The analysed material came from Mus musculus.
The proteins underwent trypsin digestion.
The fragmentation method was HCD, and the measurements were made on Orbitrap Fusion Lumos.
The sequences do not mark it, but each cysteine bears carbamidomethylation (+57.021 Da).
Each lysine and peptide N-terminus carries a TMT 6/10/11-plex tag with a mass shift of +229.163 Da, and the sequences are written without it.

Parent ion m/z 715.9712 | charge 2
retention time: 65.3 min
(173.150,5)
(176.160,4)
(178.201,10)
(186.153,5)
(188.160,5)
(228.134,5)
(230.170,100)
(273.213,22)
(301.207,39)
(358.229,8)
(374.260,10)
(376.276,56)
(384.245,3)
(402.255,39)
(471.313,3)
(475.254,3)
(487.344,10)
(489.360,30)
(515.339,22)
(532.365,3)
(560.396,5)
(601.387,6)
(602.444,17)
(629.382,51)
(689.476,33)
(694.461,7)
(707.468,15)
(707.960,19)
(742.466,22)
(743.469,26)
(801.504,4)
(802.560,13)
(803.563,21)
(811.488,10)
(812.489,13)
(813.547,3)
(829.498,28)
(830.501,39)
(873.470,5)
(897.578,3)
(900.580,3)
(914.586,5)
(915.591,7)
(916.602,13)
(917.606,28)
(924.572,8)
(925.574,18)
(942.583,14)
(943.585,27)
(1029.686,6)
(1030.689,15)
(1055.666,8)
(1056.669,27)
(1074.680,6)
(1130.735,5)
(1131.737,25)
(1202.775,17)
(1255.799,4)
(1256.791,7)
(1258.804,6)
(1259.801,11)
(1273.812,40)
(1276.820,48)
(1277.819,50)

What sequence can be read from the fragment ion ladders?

The precursor at m/z 715.9712, charge 2+, has a neutral mass of 1429.928 Da.

y ladder as read from the C-terminus, with water plus a proton (19.018) as the base:
y1 376.276: +357.258 = K(+229.16)
y2 489.360: +113.084 = L/I
y3 602.444: +113.084 = L/I
y4 689.476: +87.032 = S
y5 802.560: +113.084 = L/I
y6 916.602: +114.042 = N
y7 1029.686: +113.084 = L/I
y8 1130.735: +101.049 = T
Whole peptide (MH+) minus the last y ion: 300.20 = A with the terminal +229.16

b-ion ladder, read starting at the N-terminus, from a single proton (1.007):
b1 301.207: +300.200 = A with the terminal +229.16
b2 402.255: +101.048 = T
b3 515.339: +113.084 = L/I
b4 629.382: +114.043 = N
b5 742.466: +113.084 = L/I
b6 829.498: +87.032 = S
b7 942.583: +113.085 = L/I
b8 1055.666: +113.083 = L/I
Gap from the last b ion to MH+ - H2O: 357.26 = K(+229.16)

The matched sequence, ATLNLSLLK, has a theoretical mass of 1429.927 Da. Telling L from I takes more than these masses.

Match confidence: almost certain
Labelled peaks:
ion	m/z
int LN	228.134
cleaved tag	230.170
a1	273.213
b1	301.207
a2	374.260
y1	376.276
b2-H2O	384.245
b2	402.255
a3	487.344
y2	489.360
b3	515.339
a4	601.387
y3	602.444
b4	629.382
y4	689.476
b5	742.466
a6	801.504
y5	802.560
b6-H2O	811.488
b6	829.498
a7	914.586
y6	916.602
b7-H2O	924.572
b7	942.583
y7	1029.686
b8	1055.666
y8	1130.735